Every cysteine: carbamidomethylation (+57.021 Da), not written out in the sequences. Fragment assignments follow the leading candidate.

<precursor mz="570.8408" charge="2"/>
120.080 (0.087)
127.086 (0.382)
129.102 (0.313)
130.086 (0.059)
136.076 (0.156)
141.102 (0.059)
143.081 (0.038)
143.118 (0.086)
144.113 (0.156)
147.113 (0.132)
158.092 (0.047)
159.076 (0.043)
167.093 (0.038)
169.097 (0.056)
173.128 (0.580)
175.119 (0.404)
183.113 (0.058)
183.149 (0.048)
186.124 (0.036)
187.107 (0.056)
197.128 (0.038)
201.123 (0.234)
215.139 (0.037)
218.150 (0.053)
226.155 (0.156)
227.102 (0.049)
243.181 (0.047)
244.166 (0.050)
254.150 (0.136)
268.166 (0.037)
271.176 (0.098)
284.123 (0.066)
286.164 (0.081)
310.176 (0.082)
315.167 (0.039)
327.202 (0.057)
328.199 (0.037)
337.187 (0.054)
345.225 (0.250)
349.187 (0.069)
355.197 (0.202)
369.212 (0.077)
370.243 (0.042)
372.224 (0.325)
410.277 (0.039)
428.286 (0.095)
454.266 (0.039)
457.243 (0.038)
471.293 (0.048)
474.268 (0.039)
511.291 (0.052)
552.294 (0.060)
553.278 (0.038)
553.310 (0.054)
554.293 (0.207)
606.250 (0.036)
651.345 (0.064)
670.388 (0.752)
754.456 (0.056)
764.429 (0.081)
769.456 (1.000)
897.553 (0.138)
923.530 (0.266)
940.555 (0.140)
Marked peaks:
* 175.119 = y1 +R
* 345.225 = y3 +GI
* 474.268 = y4 +E
* 286.164 = y5^2 +P
* 670.388 = y6 +V
* 769.456 = y7 +V
* 897.553 = y8 +K
* 372.224 = b3 +(carb)-SLK
* 471.293 = b4 +V
* 158.092 = y1-17
* 271.176 = y2-17
* 328.199 = y3-17
* 457.243 = y4-17
* 553.310 = y5-18
* 554.293 = y5-17
* 355.197 = b3-17
* 454.266 = b4-17
* 197.128 = VP internal
* 227.102 = PE internal
* 284.123 = PEG internal
Match: (carb)-SLKVVPEGIR (fairly high, 95%); or SLK(carb)VVPEGIR (very low, 5%)
These differ only in where the modification sits.
Modified residues: carbamylation on the N-terminus
Chemical formula: C50H89N15O15
Mass error: +0.7 ppm
Matched intensity: 47%
Cleavages seen: 7 of 9
From protein: Complement C3 (C3, P01024)
Protein positions: 928-937
Observed mass: 1139.667 Da
Residues the ladder does not order: S1-L2, G8-I9

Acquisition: Organism(s): Homo sapiens. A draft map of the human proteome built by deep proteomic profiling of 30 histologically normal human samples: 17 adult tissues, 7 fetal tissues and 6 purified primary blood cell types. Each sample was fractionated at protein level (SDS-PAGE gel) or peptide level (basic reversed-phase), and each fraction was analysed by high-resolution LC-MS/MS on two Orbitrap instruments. Conditions of this sample: clinical group: histologically normal; time: adult; material: esophagus; extract: basic reversed-phase peptide fractionation; method: basic reversed-phase fractionation, LTQ Orbitrap Elite; fraction: 10. Proteolysis: trypsin. The data were collected using HCD fragmentation.